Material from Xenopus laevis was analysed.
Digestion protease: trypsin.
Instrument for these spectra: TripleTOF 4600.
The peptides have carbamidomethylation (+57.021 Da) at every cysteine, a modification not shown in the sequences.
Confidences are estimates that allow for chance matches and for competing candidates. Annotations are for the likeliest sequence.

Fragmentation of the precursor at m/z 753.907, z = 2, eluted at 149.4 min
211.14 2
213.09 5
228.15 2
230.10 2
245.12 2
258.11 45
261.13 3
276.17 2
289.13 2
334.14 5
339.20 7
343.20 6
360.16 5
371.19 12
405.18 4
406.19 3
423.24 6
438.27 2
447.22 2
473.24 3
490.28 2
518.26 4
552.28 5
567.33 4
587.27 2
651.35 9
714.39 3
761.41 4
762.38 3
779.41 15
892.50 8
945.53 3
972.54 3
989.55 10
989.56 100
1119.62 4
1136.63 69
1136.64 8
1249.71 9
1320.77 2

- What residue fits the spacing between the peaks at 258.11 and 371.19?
  The residue mass of leucine or isoleucine (L/I) is 113.08, which matches the gap of 113.08.

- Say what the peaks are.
  m/z 276.17: y(2) +TR
m/z 423.24: y(3) +F
m/z 552.28: y(4) +E
m/z 651.35: y(5) +V
m/z 779.41: y(6) +Q
m/z 892.50: y(7) +I
m/z 989.55: y(8) +P
m/z 1136.63: y(9) +F
m/z 1249.71: y(10) +I
m/z 258.11: b(3) +DAA
m/z 371.19: b(4) +I
m/z 518.26: b(5) +F
m/z 761.41: y(6)-H2O
m/z 762.38: y(6)-NH3
m/z 972.54: y(8)-NH3
m/z 343.20: a(4)
m/z 339.20: int PIQ

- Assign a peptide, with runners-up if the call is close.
  DAAIFPIQVEFTR
Confidence: confident
Other contenders: n/a